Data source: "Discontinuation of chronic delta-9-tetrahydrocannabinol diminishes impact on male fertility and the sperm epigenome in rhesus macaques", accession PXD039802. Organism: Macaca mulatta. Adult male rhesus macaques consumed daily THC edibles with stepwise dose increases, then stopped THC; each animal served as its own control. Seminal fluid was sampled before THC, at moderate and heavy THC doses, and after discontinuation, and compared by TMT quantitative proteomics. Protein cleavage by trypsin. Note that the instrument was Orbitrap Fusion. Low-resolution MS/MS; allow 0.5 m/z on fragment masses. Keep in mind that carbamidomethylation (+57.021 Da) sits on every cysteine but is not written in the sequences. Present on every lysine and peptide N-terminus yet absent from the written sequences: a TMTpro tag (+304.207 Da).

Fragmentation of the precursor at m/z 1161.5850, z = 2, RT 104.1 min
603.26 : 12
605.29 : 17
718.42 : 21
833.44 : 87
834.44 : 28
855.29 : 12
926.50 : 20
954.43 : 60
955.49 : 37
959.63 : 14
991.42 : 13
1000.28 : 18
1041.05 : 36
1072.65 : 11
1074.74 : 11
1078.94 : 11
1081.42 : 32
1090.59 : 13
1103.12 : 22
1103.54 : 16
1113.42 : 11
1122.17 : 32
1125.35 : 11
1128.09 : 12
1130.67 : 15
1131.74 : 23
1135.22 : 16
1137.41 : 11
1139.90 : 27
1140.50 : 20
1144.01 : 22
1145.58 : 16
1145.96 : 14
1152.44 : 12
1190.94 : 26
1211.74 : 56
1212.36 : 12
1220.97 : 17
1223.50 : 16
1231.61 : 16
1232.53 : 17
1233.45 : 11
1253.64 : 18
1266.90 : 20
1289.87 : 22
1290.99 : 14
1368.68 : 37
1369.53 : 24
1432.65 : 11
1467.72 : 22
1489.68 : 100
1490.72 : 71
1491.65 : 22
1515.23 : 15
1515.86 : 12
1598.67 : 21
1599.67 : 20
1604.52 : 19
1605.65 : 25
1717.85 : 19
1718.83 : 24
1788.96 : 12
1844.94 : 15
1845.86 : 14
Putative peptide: TQALDGTVYDVMFVSTDR - 99%
Molecular formula: C95[13C]7H161N23[15N]2O34S | Theoretical neutral mass: 2321.1534 Da | Mass error: +0.9 ppm | Matched intensity: 51% | Backbone bonds with an ion: 12 of 17 | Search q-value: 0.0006 | Source protein: Semaphorin-4D (SEMA4D, G7NEM8) | Measured neutral mass: 2321.155 Da | Residues the ladder does not order: T1-Q2, F13-V14, S15-R18
Annotated peaks: [(605.29, "b3"), (718.42, "b4"), (833.44, "b5"), (834.44, "b5 M+1"), (855.29, "y7"), (954.43, "y8"), (955.49, "y8 M+1"), (991.42, "b7"), (1072.65, "b8-H2O"), (1090.59, "b8"), (1152.44, "precursor-H2O++"), (1232.53, "y10"), (1233.45, "y10 M+1"), (1253.64, "b9"), (1368.68, "b10"), (1369.53, "b10 M+1"), (1432.65, "y12"), (1467.72, "b11"), (1489.68, "y13"), (1490.72, "y13 M+1"), (1598.67, "b12"), (1599.67, "b12 M+1"), (1717.85, "y15"), (1718.83, "y15 M+1"), (1788.96, "y16"), (1844.94, "b14"), (1845.86, "b14 M+1")]